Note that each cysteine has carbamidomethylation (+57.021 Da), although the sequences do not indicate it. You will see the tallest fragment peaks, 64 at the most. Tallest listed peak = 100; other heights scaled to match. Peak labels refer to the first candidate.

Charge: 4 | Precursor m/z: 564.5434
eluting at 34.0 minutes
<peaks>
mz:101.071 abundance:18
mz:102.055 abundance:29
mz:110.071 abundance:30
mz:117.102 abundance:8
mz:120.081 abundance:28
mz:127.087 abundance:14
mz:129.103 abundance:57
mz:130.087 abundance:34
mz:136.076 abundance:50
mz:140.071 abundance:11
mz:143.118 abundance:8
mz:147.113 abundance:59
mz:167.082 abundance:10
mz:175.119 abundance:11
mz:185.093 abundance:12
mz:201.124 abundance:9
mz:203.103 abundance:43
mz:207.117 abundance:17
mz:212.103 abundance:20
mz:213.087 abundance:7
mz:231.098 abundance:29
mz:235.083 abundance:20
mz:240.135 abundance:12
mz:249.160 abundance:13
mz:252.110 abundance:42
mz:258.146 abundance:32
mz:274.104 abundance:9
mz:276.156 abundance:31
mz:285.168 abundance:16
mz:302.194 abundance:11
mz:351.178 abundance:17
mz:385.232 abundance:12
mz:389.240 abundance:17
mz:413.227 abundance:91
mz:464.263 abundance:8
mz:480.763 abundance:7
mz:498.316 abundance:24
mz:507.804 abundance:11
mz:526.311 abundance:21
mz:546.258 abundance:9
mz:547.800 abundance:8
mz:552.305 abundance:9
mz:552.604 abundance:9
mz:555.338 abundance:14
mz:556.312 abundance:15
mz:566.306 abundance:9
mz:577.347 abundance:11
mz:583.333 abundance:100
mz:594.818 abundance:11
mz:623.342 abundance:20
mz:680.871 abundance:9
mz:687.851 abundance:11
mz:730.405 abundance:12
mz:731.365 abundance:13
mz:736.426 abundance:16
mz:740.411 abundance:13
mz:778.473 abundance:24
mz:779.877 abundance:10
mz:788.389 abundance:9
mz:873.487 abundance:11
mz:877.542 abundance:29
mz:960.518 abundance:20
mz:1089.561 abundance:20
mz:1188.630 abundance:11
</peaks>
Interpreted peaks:
y1 +K: 147.113
y2 +E: 276.156
y3 +L: 389.240
y5 +SF: 623.342
y6 +L: 736.426
y7 +H: 873.487
y8 +S: 960.518
y8++: 480.763
y9 +E: 1089.561
y10 +V: 1188.630
y10++: 594.818
y12++ +GE: 687.851
y13++ +S: 731.365
y14++ +N: 788.389
b2 +RQ: 285.168
b3 +Q: 413.227
b3++: 207.117
b4 +L: 526.311
b5 +G: 583.333
y1-H2O: 129.103
y1-NH3: 130.087
y2-H2O: 258.146
y14-NH3++: 779.877
b5-NH3: 566.306
a3: 385.232
a4: 498.316
a5: 555.338
internal-LS: 201.124
internal-PN: 212.103
internal-SGE: 274.104
Q immonium: 101.071
E immonium: 102.055
H immonium: 110.071
F immonium: 120.081
Best candidate: RQQLGPNSGEVESHLSFLEK
Probability correct: 99%
Formula: C97H155N29O33
Matched intensity: 63%
Species: Mus musculus
Precursor neutral mass: 2254.144 Da
Specificity: one end was not made by the enzyme
Residues whose order the peaks leave open: R1-Q2, G9-E10, S16-F17

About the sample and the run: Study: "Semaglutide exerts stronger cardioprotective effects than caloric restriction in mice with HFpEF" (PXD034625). Sample: Mus musculus. The sample: material: blood plasma. Enzyme: trypsin. The peptide ions were fragmented by HCD.